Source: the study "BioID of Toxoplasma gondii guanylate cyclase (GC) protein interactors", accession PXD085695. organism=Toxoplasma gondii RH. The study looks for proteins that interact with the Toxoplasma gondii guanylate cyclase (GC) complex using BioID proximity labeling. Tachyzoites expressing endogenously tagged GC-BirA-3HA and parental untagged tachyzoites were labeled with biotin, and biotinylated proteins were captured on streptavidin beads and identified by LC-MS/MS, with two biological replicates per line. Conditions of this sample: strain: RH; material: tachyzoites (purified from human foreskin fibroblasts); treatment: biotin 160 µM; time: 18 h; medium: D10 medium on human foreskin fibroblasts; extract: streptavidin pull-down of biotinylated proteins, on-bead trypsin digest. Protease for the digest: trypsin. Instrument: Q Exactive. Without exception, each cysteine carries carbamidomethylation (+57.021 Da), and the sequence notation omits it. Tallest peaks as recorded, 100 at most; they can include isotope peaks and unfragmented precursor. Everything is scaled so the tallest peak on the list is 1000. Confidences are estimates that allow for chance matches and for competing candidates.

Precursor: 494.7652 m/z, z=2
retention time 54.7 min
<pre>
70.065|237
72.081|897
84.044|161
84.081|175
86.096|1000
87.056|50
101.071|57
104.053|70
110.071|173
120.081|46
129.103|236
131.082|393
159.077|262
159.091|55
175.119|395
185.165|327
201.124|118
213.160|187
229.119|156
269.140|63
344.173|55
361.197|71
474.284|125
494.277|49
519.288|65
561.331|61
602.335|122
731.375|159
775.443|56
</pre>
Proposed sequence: SAVEQLWR
Conf.: confident
Precursor error: +2.1 ppm; Matched intensity: 69%; Bond coverage: 6 of 7; Protein: glycine--tRNA ligase (BN1205_077460, B9QBW5); Order not fixed by the main ion series: S1-A2
Fragment matches: V immonium = 72.081; E-18 immonium = 84.044; L/I immonium = 86.096; Q immonium = 101.071; a2 = 131.082; b2 = 159.077; W immonium = 159.091; y1 = 175.119; internal-VE-28 = 201.124; internal-VE = 229.119; y2-17 = 344.173; y2 = 361.197; y3 = 474.284; y4 = 602.335; y5 = 731.375